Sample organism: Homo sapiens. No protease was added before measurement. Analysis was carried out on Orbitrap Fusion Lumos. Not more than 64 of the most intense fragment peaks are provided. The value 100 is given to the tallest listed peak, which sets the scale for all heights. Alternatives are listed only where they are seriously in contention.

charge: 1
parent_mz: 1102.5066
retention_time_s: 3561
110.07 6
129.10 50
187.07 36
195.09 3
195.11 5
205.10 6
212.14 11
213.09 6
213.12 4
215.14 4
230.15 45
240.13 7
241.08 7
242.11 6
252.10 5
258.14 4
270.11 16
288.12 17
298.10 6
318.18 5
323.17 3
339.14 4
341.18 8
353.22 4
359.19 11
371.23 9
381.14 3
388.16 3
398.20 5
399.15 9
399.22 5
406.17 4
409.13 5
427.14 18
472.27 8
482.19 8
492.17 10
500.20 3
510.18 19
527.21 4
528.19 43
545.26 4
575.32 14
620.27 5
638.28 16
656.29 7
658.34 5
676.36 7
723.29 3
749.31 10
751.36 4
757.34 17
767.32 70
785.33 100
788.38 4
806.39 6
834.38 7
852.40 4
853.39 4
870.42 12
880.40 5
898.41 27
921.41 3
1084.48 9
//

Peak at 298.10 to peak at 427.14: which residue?
Peak-to-peak difference 129.04; matches glutamate (E), residue mass 129.04.

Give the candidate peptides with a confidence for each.
[-17.0265]-QEGETKELW - 0.99

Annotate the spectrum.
[(187.07, "internal EG"), (205.10, "y1"), (212.14, "internal TK-H2O"), (213.09, "a2"), (230.15, "internal TK"), (240.13, "internal KE-H2O"), (241.08, "b2"), (258.14, "internal KE"), (270.11, "a3"), (288.12, "internal GET"), (298.10, "b3"), (318.18, "y2"), (341.18, "internal ETK-H2O"), (353.22, "internal KEL-H2O"), (359.19, "internal ETK"), (371.23, "internal KEL"), (399.15, "a4"), (409.13, "b4-H2O"), (427.14, "b4"), (472.27, "internal TKEL"), (500.20, "a5"), (510.18, "b5-H2O"), (528.19, "b5"), (575.32, "y4"), (638.28, "b6-H2O"), (656.29, "b6"), (676.36, "y5"), (757.34, "a7"), (767.32, "b7-H2O"), (785.33, "b7"), (788.38, "y6-NH3"), (870.42, "a8"), (880.40, "b8-H2O"), (898.41, "b8")]

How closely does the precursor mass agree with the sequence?
The calculated m/z is 1102.5051, so the error is +1.3 ppm.